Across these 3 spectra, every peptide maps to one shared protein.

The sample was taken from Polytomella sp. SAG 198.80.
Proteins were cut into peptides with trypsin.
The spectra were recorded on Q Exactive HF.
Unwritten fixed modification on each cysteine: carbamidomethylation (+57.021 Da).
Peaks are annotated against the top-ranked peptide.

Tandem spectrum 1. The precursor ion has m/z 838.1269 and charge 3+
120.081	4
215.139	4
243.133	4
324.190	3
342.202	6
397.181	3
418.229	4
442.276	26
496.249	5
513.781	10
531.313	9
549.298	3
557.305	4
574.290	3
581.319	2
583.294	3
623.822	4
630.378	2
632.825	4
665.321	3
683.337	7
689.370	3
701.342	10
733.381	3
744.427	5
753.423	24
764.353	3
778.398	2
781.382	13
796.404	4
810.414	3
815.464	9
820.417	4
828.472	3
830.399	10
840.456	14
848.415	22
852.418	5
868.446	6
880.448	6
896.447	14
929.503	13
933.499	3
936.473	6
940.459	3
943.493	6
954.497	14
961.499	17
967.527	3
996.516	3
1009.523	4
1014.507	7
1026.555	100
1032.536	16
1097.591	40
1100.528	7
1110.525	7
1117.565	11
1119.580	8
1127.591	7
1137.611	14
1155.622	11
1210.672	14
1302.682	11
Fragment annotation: 418.229 [y(4)+], 531.313 [y(5)+], 630.378 [y(6)+], 744.427 [y(7)+], 815.464 [y(8)+], 929.503 [y(9)+], 1026.555 [y(10)+], 513.781 [y(10)++], 1097.591 [y(11)+], 549.298 [y(11)++], 1210.672 [y(12)+], 243.133 [b(2)+], 342.202 [b(3)+], 1155.622 [b(11)+], 1302.682 [b(12)+], 1009.523 [y(10)-NH3+], 324.190 [b(3)-H2O+], 1137.611 [b(11)-H2O+], 840.456 [b(16)-H2O++], 215.139 [a(2)+], 397.181 [internal-PNAN], 496.249 [internal-PNANV], 120.081 [immonium F]
Interpretation: EIVLPSKAESTFIAPNANVLGDVK (very high)

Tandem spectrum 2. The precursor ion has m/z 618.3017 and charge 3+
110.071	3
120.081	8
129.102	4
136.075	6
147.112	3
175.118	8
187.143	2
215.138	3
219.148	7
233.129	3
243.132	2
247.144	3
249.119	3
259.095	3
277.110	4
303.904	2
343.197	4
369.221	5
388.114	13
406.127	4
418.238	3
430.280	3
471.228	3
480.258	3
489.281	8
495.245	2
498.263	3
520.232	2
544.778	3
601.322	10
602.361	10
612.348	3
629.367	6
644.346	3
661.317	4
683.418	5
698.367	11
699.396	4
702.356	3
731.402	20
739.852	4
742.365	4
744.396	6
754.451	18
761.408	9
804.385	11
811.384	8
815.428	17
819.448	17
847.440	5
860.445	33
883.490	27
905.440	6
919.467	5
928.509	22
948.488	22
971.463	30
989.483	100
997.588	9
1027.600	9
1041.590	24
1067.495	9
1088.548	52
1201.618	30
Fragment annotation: 175.118 [y(1)+], 418.238 [y(3)+], 489.281 [y(4)+], 602.361 [y(5)+], 731.402 [y(6)+], 860.445 [y(7)+], 989.483 [y(8)+], 495.245 [y(8)++], 1088.548 [y(9)+], 544.778 [y(9)++], 601.322 [y(10)++], 247.144 [b(2)+], 971.463 [y(8)-H2O+], 219.148 [a(2)+], 215.138 [internal-EI-CO], 243.132 [internal-EI], 388.114 [internal-EEM[Oxidation]-H2O], 406.127 [internal-EEM[Oxidation]], 120.081 [immonium F]
Interpretation: VFEEM[Oxidation]LVEEEIAKDR (very high)

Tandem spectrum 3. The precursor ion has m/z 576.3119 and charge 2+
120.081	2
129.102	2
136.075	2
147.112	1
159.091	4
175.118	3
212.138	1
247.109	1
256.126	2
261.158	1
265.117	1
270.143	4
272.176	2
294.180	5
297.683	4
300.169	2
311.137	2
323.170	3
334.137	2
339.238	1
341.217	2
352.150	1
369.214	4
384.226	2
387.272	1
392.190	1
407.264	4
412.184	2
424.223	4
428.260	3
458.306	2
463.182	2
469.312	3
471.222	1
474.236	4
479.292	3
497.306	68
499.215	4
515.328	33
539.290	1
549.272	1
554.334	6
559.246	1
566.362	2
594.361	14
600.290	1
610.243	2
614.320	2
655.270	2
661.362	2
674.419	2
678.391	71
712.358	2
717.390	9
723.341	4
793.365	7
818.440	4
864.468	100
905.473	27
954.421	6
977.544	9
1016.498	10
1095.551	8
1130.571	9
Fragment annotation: 175.118 [y(1)+], 387.272 [y(3)+], 458.306 [y(4)+], 515.328 [y(5)+], 678.391 [y(6)+], 864.468 [y(7)+], 977.544 [y(8)+], 474.236 [b(4)+], 661.362 [y(6)-NH3+], 424.223 [y(7)-NH3++], 270.143 [b(3)-H2O+], 272.176 [internal-IW-CO], 300.169 [internal-IW], 341.217 [internal-GAVL], 136.075 [immonium Y], 159.091 [immonium W]
Interpretation: SSIWYGAVLR (very high)

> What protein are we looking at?
Gamma carbonic anhydrase (PPAR00522_LOCUS14646, A0A7S0YK00, Polytomella parva).

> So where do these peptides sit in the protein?
EIVLPSKAESTFIAPNANVLGDVK (96-119), SSIWYGAVLR (124-133), VFEEMLVEEEIAKDR (268-282).

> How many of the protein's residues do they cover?
The protein has 310 residues and they cover 49 of them (16%).